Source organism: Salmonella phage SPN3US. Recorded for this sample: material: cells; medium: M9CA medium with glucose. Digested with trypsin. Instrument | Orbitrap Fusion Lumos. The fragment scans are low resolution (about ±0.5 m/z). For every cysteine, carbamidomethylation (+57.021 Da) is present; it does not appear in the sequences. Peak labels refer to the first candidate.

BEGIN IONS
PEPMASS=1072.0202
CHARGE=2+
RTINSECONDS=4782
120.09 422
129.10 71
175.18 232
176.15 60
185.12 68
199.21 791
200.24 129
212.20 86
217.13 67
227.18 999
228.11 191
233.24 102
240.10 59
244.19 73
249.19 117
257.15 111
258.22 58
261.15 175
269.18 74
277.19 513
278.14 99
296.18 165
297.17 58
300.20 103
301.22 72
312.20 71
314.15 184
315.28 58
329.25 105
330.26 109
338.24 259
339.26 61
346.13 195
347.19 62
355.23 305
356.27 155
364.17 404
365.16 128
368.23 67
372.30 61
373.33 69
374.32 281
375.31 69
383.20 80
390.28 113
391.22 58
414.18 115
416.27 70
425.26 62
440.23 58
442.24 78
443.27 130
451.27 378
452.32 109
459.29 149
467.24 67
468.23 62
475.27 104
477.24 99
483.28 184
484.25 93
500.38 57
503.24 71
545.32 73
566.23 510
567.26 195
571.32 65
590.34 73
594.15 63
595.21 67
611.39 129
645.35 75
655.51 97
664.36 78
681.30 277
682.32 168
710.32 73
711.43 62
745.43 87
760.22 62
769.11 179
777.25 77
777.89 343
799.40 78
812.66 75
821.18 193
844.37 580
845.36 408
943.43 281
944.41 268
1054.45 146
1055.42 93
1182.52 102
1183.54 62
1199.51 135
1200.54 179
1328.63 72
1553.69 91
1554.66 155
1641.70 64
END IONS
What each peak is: immonium F at 120.09, y1 at 175.18, a2 at 199.21, b2 at 227.18, y2 at 338.24, a3 at 346.13, b3 at 374.32, b3 isotope at 375.31, y3 at 451.27, y3 isotope at 452.32, a4 at 475.27, b4 at 503.24, y4 at 566.23, y4 isotope at 567.26, b5 at 590.34, y5 at 681.30, b7-NH3 at 799.40, y13++ at 821.18, y6 at 844.37, y7 at 943.43, y8-NH3 or b9-H2O at 1054.45, b10-H2O or y9-NH3 at 1182.52, y9 at 1199.51, b10 at 1200.54, y12 at 1553.69
Proposed peptide: LLFESPEQQQVYDDIYR (very strong)
Mods: none; Mass error: -0.5 ppm; Intensity explained: 44%; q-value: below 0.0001; Taxon: Salmonella phage; Residues the ladder does not order: P6-Q8